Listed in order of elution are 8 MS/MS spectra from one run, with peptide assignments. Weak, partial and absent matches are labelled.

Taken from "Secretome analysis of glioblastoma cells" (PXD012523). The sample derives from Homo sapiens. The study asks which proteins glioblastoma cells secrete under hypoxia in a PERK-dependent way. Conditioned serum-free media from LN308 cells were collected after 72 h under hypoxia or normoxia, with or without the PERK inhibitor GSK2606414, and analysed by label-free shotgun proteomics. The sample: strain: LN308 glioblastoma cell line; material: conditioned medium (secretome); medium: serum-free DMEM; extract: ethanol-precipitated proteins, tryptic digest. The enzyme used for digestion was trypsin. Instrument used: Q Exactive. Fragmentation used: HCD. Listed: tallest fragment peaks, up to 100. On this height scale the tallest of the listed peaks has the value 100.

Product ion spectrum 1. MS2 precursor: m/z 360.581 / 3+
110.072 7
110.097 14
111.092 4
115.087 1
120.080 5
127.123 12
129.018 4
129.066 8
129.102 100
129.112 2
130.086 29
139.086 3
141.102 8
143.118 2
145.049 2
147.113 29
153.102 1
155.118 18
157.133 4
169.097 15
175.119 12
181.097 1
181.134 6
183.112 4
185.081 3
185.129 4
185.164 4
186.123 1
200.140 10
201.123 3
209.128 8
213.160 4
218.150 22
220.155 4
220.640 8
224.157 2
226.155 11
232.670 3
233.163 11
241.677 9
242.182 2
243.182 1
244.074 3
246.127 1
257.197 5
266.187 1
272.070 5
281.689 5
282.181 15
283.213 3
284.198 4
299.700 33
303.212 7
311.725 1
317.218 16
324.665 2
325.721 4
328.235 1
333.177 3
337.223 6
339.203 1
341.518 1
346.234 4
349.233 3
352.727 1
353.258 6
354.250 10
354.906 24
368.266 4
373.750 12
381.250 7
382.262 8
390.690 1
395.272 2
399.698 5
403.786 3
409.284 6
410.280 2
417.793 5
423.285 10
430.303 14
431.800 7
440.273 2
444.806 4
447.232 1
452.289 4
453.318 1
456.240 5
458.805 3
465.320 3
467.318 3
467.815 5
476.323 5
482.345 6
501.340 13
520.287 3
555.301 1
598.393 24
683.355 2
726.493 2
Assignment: (+26)-KAKKPALVAK
Match confidence: 85%
Alternatives: none of these [15%]
Intensity explained: 73%
Fragment ions:
127.123 → a1
129.102 → y1-H2O
130.086 → y1-NH3
141.102 → internal-PA-CO
147.113 → y1
155.118 → b1
157.133 → internal-AL-CO
169.097 → internal-PA
185.129 → internal-AL
185.164 → internal-LV-CO
200.140 → y2-H2O
201.123 → y2-NH3
209.128 → b2-NH3
213.160 → internal-LV
218.150 → y2
226.155 → b2
232.670 → b4-H2O++
233.163 → b4-NH3++
241.677 → b4++
257.197 → internal-KK
281.689 → b5-NH3++
282.181 → internal-PAL
284.198 → internal-ALV
299.700 → y6++
317.218 → y3
325.721 → b6++
328.235 → internal-AKK
337.223 → b3-NH3
354.250 → b3
354.906 → precursor-NH3+++
373.750 → b7-NH3++
381.250 → internal-PALV
382.262 → b7++
423.285 → b8-NH3++
430.303 → y4
431.800 → b8++
452.289 → internal-PALVA
458.805 → b9-NH3++
465.320 → b4-NH3
467.318 → b9++
482.345 → b4
501.340 → y5
598.393 → y6
726.493 → y7

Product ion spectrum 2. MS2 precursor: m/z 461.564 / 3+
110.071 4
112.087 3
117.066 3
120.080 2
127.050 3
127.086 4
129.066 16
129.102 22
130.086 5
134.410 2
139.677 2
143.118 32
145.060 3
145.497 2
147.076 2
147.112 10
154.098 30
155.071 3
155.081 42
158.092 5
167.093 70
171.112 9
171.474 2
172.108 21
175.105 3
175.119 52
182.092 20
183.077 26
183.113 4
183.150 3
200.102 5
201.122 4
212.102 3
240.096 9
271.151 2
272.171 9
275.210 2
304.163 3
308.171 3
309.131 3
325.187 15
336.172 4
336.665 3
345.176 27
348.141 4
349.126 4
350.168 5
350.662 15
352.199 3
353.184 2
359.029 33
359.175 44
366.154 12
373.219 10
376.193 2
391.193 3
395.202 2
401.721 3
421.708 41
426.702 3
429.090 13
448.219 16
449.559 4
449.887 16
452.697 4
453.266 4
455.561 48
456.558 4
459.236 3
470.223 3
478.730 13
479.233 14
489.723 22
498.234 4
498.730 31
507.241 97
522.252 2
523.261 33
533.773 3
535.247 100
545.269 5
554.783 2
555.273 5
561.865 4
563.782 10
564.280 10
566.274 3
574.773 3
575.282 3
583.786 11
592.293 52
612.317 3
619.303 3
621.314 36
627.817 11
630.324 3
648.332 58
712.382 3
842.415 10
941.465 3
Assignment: QAGLGNH(cam)LSGSER
Match confidence: 90%
Alternatives: n/a
Intensity explained: 66%
Fragment ions:
110.071 → imm. H
112.087 → imm. R-NH3
117.066 → internal-SG-CO
127.050 → internal-SG-H2O
129.066 → internal-AG
143.118 → internal-GL-CO
145.060 → internal-SG
158.092 → y1-NH3
171.112 → internal-GL
172.108 → a2
175.119 → y1
182.092 → b2-H2O
183.077 → b2-NH3
183.113 → internal-LS-H2O
200.102 → b2
201.122 → internal-LS
240.096 → b3-NH3
304.163 → y2
308.171 → internal-H(cam)L
309.131 → internal-NH(cam)
345.176 → internal-LSGS
352.199 → b4-H2O
353.184 → b4-NH3
359.175 → b7-H2O++
366.154 → internal-GNH(cam)
376.193 → y10+++
391.193 → y3
395.202 → internal-H(cam)LS
421.708 → y7++
448.219 → y4
455.561 → precursor-H2O+++
459.236 → b9-H2O++
470.223 → y8-NH3++
478.730 → y8++
479.233 → internal-LGNH(cam)
498.234 → y9-H2O++
498.730 → y9-NH3++
507.241 → y9++
523.261 → b6-H2O
535.247 → y5
554.783 → y10-H2O++
555.273 → y10-NH3++
563.782 → y10++
564.280 → y10++ iso1
583.786 → y11-NH3++
592.293 → y11++
619.303 → y12-NH3++
627.817 → y12++
630.324 → y6-H2O
648.332 → y6
842.415 → y7

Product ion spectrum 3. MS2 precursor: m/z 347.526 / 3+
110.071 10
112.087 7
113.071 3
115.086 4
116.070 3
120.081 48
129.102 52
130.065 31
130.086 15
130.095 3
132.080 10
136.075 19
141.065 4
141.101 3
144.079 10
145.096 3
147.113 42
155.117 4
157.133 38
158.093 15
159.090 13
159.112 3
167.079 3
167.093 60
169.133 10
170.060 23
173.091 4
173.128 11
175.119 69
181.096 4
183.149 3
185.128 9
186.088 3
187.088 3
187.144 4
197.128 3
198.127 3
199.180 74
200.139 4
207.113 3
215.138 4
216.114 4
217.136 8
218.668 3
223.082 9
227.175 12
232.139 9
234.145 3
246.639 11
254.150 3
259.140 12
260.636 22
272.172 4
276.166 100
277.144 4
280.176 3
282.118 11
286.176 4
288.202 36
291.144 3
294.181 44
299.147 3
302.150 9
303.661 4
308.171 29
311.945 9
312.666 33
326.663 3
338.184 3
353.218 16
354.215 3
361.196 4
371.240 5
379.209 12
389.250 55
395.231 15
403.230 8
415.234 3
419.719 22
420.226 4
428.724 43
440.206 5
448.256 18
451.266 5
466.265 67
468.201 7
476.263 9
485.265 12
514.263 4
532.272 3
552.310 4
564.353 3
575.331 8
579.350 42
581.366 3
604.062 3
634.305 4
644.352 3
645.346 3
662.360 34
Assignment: AIH(cam)SWLTR
Match confidence: 90%
Alternatives: n/a
Intensity explained: 34%
Fragment ions:
110.071 → imm. H
112.087 → imm. R-NH3
157.133 → a2
158.093 → y1-NH3
159.090 → imm. W
175.119 → y1
185.128 → b2
259.140 → y2-NH3
276.166 → y2
326.663 → b5++
361.196 → b3-H2O
371.240 → y3-H2O
379.209 → b3
389.250 → y3
419.719 → y6-H2O++
428.724 → y6++
468.201 → internal-H(cam)SW
476.263 → y7-H2O++
485.265 → y7++
575.331 → y4
634.305 → b5-H2O
644.352 → y5-H2O
662.360 → y5

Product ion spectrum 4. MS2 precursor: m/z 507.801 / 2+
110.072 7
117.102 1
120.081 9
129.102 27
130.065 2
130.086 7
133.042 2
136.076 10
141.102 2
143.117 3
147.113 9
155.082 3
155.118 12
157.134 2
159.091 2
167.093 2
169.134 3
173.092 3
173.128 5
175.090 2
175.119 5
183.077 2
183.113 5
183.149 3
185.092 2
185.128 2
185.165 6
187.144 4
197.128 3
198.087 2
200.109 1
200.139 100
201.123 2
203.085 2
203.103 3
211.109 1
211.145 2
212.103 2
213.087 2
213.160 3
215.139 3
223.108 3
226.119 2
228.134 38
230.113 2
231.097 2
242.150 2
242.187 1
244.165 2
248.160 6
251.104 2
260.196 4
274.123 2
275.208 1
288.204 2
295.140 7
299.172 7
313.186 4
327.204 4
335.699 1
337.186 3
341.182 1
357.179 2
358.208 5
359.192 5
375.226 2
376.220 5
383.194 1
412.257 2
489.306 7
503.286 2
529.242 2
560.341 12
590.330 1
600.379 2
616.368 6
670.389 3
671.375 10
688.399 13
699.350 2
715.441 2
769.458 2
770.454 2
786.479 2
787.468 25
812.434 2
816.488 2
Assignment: (cam)-GLVQALQTK
Match confidence: 65%
Alternatives: none of these [35%]
Fragment ions:
129.102 → y1-H2O
130.086 → y1-NH3
147.113 → y1
157.134 → internal-AL-CO
185.128 → internal-AL
185.165 → internal-LV-CO
200.139 → a2
212.103 → internal-QT-H2O
213.160 → internal-LV
228.134 → b2
230.113 → internal-QT
242.150 → internal-LQ
248.160 → y2
299.172 → internal-VQA
313.186 → internal-QAL
327.204 → b3
335.699 → y6-H2O++
358.208 → y3-H2O
359.192 → y3-NH3
376.220 → y3
412.257 → internal-LVQA
489.306 → y4
560.341 → y5
670.389 → y6-H2O
671.375 → y6-NH3
688.399 → y6
769.458 → y7-H2O
787.468 → y7

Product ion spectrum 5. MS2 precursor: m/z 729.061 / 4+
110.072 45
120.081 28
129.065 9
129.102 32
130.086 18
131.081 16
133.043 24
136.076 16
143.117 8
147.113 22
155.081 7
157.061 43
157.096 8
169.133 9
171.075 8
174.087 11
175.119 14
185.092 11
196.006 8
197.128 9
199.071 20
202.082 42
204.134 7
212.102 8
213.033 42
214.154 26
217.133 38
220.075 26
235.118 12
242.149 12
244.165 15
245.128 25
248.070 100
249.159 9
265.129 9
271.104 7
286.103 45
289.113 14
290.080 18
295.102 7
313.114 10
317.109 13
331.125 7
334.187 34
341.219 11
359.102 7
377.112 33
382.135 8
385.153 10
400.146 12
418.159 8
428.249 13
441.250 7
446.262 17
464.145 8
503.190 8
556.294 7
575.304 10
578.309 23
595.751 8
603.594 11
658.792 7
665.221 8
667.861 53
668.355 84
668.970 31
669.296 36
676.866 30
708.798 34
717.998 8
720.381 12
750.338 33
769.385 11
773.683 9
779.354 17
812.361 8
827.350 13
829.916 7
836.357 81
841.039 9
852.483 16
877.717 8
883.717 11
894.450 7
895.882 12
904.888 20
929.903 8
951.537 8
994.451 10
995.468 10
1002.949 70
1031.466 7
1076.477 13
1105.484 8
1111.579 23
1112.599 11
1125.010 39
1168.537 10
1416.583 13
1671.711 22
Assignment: SC(cam)ESNSPFPVHPGTPEC(cam)C(cam)TH(cam)EGLEK
Match confidence: 90%
Alternatives: n/a
Intensity explained: 59%
Fragment ions:
110.072 → imm. H
120.081 → imm. F
129.102 → y1-H2O
130.086 → y1-NH3
133.043 → imm. C(cam)
147.113 → y1
155.081 → internal-PG
157.096 → internal-SP-CO
169.133 → internal-PV-CO
174.087 → internal-SN-CO
185.092 → internal-SP
197.128 → internal-PV
202.082 → internal-SN
217.133 → internal-PF-CO
220.075 → a2
235.118 → internal-HP
245.128 → internal-PF
248.070 → b2
271.104 → internal-SNS-H2O
289.113 → internal-SNS
290.080 → internal-C(cam)E
313.114 → internal-ESN-H2O
331.125 → internal-ESN
334.187 → internal-PVH
359.102 → b3-H2O
377.112 → b3
418.159 → internal-ESNS
428.249 → y4-H2O
441.250 → internal-PFPV
446.262 → y4
464.145 → b4
575.304 → y5
578.309 → internal-PFPVH
595.751 → y9++
603.594 → y15+++
665.221 → b6
668.970 → y17+++
708.798 → y11++
717.998 → y18+++
750.338 → y19+++
769.385 → y6
779.354 → y20+++
827.350 → y14-H2O++
836.357 → y14++
895.882 → y15-H2O++
904.888 → y15++
1002.949 → y17++
1076.477 → y18++
1125.010 → y19++
1168.537 → y20++
1416.583 → y11
1671.711 → y14

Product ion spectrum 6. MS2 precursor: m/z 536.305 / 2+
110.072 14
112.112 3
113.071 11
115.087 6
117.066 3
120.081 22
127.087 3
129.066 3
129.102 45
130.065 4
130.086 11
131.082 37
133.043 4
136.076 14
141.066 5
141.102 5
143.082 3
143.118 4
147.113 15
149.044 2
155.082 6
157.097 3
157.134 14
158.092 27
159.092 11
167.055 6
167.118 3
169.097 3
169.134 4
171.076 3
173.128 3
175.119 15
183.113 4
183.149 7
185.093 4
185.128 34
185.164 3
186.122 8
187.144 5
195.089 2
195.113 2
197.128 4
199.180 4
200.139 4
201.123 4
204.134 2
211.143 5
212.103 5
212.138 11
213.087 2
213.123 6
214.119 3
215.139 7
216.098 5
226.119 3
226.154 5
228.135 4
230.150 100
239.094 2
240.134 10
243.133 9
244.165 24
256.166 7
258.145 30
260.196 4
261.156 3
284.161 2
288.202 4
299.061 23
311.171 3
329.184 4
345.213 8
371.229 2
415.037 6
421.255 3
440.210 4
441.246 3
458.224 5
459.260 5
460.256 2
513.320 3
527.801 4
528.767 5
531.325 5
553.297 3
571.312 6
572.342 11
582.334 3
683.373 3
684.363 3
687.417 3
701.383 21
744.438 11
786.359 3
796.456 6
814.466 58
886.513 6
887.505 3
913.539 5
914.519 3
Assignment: (cam)-TVIEINTPK
Match confidence: 80%
Alternatives: none of these [20%]
Fragment ions:
129.102 → y1-H2O
130.086 → y1-NH3
131.082 → a1
147.113 → y1
200.139 → internal-IN-CO
215.139 → internal-IE-CO
216.098 → internal-NT
226.154 → y2-H2O
228.135 → internal-IN
230.150 → a2
240.134 → b2-H2O
243.133 → internal-IE
244.165 → y2
258.145 → b2
311.171 → internal-INT-H2O
329.184 → internal-INT
345.213 → y3
371.229 → b3
441.246 → y4-H2O
458.224 → internal-EINT
459.260 → y4
572.342 → y5
683.373 → y6-H2O
684.363 → y6-NH3
701.383 → y6
796.456 → y7-H2O
814.466 → y7
913.539 → y8

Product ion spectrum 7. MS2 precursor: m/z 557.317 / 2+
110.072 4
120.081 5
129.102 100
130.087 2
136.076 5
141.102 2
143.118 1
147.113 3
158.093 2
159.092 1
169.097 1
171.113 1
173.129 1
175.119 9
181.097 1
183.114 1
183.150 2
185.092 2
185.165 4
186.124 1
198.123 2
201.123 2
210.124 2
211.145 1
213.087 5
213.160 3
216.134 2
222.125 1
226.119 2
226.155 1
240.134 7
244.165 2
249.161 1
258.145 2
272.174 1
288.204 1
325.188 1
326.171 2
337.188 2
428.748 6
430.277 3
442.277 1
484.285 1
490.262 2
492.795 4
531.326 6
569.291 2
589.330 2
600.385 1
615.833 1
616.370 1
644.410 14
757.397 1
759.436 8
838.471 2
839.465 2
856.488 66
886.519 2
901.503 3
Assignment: unassigned

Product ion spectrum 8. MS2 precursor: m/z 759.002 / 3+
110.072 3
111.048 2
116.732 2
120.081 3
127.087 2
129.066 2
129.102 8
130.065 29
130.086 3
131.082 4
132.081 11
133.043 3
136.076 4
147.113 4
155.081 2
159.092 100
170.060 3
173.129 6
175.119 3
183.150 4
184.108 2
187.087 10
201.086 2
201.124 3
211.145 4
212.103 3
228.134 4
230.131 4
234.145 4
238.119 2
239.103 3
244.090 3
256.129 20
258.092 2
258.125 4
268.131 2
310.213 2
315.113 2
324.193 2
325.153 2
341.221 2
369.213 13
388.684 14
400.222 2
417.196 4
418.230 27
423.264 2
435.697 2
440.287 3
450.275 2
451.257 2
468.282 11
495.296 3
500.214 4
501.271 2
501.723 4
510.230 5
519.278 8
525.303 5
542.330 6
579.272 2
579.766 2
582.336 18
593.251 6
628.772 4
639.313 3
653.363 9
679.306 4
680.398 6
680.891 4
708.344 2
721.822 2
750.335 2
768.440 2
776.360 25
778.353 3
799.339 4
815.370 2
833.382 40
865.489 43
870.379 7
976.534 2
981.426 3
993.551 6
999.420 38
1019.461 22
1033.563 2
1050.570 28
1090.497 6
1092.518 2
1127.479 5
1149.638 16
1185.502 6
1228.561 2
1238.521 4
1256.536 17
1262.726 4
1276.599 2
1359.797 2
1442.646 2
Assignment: unidentified